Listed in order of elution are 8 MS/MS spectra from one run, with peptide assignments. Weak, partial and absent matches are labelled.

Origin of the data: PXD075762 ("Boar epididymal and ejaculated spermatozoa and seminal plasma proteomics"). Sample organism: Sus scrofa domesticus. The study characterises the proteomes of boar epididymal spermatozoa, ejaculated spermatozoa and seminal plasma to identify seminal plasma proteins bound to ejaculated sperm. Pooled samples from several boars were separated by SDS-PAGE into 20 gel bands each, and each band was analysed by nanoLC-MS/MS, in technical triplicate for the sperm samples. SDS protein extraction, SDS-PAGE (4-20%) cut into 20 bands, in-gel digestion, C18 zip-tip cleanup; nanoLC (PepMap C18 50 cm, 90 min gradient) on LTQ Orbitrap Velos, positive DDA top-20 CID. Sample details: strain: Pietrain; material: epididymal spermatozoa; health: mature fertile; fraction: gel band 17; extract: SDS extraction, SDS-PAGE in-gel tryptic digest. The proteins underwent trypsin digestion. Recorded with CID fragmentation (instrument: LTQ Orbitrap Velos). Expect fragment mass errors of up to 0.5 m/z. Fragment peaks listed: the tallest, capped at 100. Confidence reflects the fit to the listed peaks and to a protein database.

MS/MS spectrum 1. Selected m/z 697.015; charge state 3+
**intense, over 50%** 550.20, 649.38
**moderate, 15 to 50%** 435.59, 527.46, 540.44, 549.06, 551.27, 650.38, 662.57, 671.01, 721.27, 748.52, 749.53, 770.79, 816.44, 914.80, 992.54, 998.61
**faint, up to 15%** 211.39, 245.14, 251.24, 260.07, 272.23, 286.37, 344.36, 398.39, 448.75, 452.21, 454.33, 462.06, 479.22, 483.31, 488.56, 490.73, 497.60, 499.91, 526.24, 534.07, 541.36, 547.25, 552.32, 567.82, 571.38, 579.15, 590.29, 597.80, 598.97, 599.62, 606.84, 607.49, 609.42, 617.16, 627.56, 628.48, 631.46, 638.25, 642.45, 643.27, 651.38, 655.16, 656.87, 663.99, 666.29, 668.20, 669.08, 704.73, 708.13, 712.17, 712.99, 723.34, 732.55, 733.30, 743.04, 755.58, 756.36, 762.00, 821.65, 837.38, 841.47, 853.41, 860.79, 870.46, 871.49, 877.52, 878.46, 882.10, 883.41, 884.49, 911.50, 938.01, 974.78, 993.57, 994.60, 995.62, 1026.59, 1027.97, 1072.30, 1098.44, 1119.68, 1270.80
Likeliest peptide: RLQQTQN[Deamidated]QVDEVVDIM[Oxidation]R (very low, 35%); alternatively RLQQTQ[Deamidated]NQVDEVVDIM[Oxidation]R (very low, 35%); alternatively RLQQ[Deamidated]TQNQVDEVVDIM[Oxidation]R (very low, 15%); alternatively RLQ[Deamidated]QTQNQVDEVVDIM[Oxidation]R (very low, 10%)
Measured neutral mass: 2088.023 Da
Fragment matches (best match):
- 649.38: y5
- 550.20: y4
- 992.54: y8
- 650.38: y5 iso1
- 551.27: y4 iso1
- 540.44: b9-H2O^2
- 770.79: b13^2
- 748.52: y6
- 721.27: b12^2
- 662.57: b11-H2O^2
- 998.61: b8
- 993.57: y8 iso1
- 877.52: y7
- 499.91: b8^2
- 526.24: b4
- 884.49: b15^2
- 668.20: y11^2
- 755.58: b6
- 627.56: b5
- 398.39: b3
- 870.46: b7
- 609.42: b5-H2O
- 878.46: y7 iso1
- 631.46: y5-H2O
- 606.84: b10^2

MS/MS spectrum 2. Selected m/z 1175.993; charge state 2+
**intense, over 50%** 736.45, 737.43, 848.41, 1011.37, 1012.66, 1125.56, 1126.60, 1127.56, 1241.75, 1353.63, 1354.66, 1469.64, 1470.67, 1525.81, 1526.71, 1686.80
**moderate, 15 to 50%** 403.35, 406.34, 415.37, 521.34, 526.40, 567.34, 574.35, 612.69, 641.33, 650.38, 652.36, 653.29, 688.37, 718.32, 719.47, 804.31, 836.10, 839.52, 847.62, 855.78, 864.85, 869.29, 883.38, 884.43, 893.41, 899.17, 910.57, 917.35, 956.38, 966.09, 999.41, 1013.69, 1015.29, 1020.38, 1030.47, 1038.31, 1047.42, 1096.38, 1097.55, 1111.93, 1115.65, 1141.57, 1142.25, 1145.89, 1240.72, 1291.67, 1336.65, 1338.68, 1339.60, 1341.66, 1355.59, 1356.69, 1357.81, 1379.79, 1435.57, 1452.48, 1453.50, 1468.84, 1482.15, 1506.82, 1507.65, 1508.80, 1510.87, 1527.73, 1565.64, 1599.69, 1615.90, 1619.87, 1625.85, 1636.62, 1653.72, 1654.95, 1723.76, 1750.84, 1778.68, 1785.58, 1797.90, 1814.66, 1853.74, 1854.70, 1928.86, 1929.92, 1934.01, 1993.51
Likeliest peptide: FIYGGC[Carbamidomethyl]QGNNN[Deamidated]NFQSENVC[Carbamidomethyl]K (very low, 35%); alternatively FIYGGC[Carbamidomethyl]QGNNNN[Deamidated]FQSENVC[Carbamidomethyl]K (very low, 25%); alternatively FIYGGC[Carbamidomethyl]QGNNNNFQSEN[Deamidated]VC[Carbamidomethyl]K (very low, 15%); alternatively FIYGGC[Carbamidomethyl]QGNNNNFQ[Deamidated]SENVC[Carbamidomethyl]K (very low, 10%)
Measured neutral mass: 2349.971 Da
Fragment matches (best match):
- 736.45: y6
- 1525.81: y13
- 1526.71: y13 iso1
- 1011.37: y8
- 1354.66: y11
- 737.43: y6 iso1
- 1125.56: y9
- 1240.72: y10
- 1468.84: y12
- 1929.92: b17-NH3 iso1
- 406.34: y3
- 1853.74: y16-NH3
- 719.47: y6-NH3
- 1508.80: y13-NH3
- 883.38: b8
- 1928.86: b17-NH3
- 1615.90: b14
- 1653.72: y14
- 1355.59: y11 iso1
- 1854.70: y16-NH3 iso1

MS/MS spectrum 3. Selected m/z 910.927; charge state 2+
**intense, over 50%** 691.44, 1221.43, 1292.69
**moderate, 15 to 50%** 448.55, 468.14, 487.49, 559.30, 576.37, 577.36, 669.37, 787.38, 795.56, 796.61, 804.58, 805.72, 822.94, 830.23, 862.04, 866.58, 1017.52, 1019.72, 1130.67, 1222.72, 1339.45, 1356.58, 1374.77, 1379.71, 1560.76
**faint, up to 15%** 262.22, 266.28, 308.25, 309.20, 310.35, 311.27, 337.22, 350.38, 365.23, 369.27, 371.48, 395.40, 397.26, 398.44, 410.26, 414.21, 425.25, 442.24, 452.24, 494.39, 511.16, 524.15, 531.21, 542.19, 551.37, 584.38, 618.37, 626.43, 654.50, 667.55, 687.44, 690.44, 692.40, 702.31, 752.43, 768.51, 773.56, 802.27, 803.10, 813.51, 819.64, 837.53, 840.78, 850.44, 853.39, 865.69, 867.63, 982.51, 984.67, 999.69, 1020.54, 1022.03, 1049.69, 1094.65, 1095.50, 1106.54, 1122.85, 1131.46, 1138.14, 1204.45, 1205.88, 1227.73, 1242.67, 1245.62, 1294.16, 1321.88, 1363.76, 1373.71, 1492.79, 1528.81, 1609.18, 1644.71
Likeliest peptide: AAADLSASDNTLN[Deamidated]QWSR (moderate, 75%); alternatively AAADLSASDNTLNQ[Deamidated]WSR (very low, 20%)
Measured neutral mass: 1819.839 Da
Fragment matches (best match):
- 691.44: y5
- 1221.43: y10
- 1292.69: y11
- 1379.71: y12
- 1130.67: b12
- 804.58: y6 or y14^2
- 576.37: y4
- 1019.72: y8
- 669.37: b8-H2O
- 1017.52: b11
- 692.40: y5 iso1
- 442.24: b5
- 1020.54: y8 iso1
- 1245.62: b13
- 311.27: b4-H2O
- 1492.79: y13
- 1373.71: b14
- 690.44: y12^2
- 414.21: a5
- 425.25: b5-NH3
- 1227.73: b13-H2O
- 262.22: y2
- 687.44: b8

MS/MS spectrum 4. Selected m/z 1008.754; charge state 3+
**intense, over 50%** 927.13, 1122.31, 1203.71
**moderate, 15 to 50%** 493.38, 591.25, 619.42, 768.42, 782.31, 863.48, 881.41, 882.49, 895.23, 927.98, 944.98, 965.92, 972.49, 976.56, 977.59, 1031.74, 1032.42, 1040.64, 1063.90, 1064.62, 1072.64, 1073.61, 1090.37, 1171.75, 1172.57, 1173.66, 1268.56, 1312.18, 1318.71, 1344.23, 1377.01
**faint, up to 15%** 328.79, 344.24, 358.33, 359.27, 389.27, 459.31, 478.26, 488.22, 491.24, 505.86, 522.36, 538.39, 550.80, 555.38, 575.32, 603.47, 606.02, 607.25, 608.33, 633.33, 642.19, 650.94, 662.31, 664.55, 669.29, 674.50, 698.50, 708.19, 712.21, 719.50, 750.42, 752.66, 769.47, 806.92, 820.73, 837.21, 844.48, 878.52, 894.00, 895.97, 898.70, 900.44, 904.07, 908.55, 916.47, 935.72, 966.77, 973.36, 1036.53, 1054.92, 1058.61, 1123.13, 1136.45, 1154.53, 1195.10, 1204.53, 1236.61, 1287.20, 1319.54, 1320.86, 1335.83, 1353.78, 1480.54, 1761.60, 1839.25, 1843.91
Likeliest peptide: IC[Carbamidomethyl]DTEYVQYPNYC[Carbamidomethyl]AFKSQQC[Carbamidomethyl]MM[Dioxidation]R (very low, 20%); alternatively IC[Carbamidomethyl]DTEYVQYPNYC[Carbamidomethyl]AFKSQQC[Carbamidomethyl]M[Dioxidation]MR (very low, 15%)
Measured neutral mass: 3023.240 Da
Fragment matches (best match):
- 927.13: y14^2
- 1122.31: y17^2
- 1203.71: y18^2
- 1072.64: y16^2
- 863.48: b7-H2O
- 1344.23: b21^2
- 1172.57: b9
- 1318.71: y10 or y20^2
- 881.41: b7
- 619.42: b5
- 782.31: b6
- 1173.66: b9 iso1
- 972.49: y7
- 1154.53: b9-H2O
- 878.52: y13^2
- 550.80: y8^2
- 389.27: b3

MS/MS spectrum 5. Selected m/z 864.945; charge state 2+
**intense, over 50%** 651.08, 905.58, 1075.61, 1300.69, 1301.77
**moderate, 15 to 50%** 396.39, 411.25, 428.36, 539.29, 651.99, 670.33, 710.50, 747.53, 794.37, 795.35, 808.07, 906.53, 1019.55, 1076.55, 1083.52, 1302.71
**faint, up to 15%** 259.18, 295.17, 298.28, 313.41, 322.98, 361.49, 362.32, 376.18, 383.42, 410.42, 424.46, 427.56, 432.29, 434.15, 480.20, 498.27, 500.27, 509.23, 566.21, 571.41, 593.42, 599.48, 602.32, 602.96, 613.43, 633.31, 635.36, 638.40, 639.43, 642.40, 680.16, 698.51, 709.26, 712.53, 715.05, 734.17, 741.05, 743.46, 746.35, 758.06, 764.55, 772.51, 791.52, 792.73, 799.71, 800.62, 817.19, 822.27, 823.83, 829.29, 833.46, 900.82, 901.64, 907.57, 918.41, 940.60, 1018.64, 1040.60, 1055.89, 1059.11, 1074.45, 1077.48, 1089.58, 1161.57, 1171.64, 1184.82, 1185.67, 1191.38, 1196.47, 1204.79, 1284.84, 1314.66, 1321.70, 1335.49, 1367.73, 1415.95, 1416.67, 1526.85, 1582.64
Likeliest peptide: IAQDPKGLGTWEAWR via the M+1 peak (very high, 99%)
Backbone bonds with an ion: 11 of 14 | Measured neutral mass: 1727.875 Da (M+1 peak) | Residues the ladder does not order: G9-T10, W11-E12, W14-R15
Fragment matches:
- 1075.61: y9
- 905.58: y7
- 1300.69: y11
- 651.08: y11^2
- 906.53: y7 iso1
- 1076.55: y9 iso1
- 808.07: y14^2
- 428.36: b4
- 710.50: b7
- 411.25: b4-NH3
- 747.53: y5
- 432.29: y3
- 602.32: y10^2
- 410.42: b4-H2O
- 772.51: y13^2
- 1018.64: y8
- 1367.73: b13
- 593.42: y10-H2O^2
- 1415.95: y12
- 635.36: b6-H2O
- 313.41: b3
- 1526.85: y13-NH3

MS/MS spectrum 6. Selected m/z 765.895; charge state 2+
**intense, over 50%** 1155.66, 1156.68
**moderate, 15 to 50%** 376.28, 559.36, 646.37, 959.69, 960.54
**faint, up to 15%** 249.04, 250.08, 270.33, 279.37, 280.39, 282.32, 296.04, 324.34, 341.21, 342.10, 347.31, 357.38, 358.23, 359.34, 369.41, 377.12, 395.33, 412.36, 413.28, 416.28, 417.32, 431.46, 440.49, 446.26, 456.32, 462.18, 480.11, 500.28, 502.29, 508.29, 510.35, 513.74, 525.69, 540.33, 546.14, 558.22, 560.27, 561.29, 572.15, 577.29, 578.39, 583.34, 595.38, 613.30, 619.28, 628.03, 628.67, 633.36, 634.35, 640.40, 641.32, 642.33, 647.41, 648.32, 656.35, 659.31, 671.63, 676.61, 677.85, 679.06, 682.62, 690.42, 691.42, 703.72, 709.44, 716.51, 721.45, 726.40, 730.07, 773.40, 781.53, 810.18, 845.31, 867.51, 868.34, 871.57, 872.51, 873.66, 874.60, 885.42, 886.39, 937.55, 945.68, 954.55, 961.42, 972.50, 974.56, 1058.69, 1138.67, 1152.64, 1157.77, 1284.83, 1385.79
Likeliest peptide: C[Carbamidomethyl]SQPVSILSPN[Deamidated]SLK (very high, 98%)
Backbone bonds with an ion: 7 of 13 | Measured neutral mass: 1529.775 Da | Residues the ladder does not order: C1-Q3, P10-N11, S12-K14
Fragment matches:
- 1155.66: y11
- 1156.68: y11 iso1
- 646.37: y6
- 559.36: y5
- 959.69: y9
- 376.28: b3
- 358.23: b3-H2O
- 885.42: b8
- 972.50: b9
- 872.51: y8
- 347.31: y3
- 633.36: y12-H2O^2
- 647.41: y6 iso1
- 572.15: b5
- 867.51: b8-H2O
- 560.27: y5 iso1
- 659.31: b6
- 886.39: b8 iso1
- 641.32: b6-H2O
- 873.66: y8 iso1
- 954.55: b9-H2O
- 1058.69: y10
- 1138.67: y11-NH3
- 868.34: b8-H2O iso1

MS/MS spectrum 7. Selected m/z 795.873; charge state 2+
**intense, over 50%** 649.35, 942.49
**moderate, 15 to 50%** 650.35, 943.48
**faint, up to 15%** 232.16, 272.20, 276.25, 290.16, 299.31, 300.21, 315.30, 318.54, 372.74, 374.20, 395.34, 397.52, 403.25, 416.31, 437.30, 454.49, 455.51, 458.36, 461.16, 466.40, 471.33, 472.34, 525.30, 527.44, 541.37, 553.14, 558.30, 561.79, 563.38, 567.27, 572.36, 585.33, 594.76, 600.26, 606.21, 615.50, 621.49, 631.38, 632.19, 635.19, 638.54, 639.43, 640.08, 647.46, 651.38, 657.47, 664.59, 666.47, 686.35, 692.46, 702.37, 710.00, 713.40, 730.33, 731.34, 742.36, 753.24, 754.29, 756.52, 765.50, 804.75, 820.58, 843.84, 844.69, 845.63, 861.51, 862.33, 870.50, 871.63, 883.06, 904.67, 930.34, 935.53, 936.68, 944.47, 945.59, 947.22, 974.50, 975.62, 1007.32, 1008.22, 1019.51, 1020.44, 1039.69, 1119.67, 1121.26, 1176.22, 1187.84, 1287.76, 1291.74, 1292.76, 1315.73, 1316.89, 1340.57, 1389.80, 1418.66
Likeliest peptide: C[Pyro-carbamidomethyl]RPGYLPDPFETR (moderate, 75%)
Measured neutral mass: 1589.731 Da
Fragment matches:
- 649.35: y5
- 942.49: b8
- 650.35: y5 iso1
- 943.48: b8 iso1
- 276.25: y2
- 861.51: y7
- 1315.73: b11
- 1291.74: y11
- 1316.89: b11 iso1
- 300.21: b2
- 631.38: y5-H2O
- 600.26: b5-NH3
- 1119.67: y9-H2O
- 1287.76: a11
- 862.33: y7 iso1
- 632.19: y5-H2O iso1

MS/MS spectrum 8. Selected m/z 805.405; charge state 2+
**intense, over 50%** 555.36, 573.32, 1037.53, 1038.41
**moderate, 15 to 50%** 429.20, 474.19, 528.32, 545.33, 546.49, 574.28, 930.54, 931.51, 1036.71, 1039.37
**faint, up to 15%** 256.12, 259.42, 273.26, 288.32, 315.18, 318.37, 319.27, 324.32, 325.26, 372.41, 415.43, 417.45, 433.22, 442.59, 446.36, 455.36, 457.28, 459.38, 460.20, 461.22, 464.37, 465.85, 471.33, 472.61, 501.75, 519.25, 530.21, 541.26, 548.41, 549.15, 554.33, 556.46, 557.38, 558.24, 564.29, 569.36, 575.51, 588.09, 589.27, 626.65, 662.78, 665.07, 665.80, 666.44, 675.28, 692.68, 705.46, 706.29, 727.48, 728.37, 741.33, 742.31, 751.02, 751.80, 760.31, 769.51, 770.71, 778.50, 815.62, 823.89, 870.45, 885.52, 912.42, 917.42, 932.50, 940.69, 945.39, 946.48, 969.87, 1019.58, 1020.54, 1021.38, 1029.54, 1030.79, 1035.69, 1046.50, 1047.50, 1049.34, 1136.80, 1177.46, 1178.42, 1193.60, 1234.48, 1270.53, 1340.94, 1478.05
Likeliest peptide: GVLFGVPGAFTP[Oxidation]GC[Carbamidomethyl]SK (moderate, 70%)
Measured neutral mass: 1608.795 Da
Fragment matches:
- 1037.53: y10
- 573.32: b6
- 555.36: b6-H2O
- 1038.41: y10 iso1
- 574.28: b6 iso1
- 545.33: a6
- 474.19: b5
- 945.39: b10
- 564.29: y5
- 1046.50: b11
- 1047.50: b11 iso1
- 446.36: a5
- 1193.60: y12
- 946.48: b10 iso1
- 556.46: b6-H2O iso1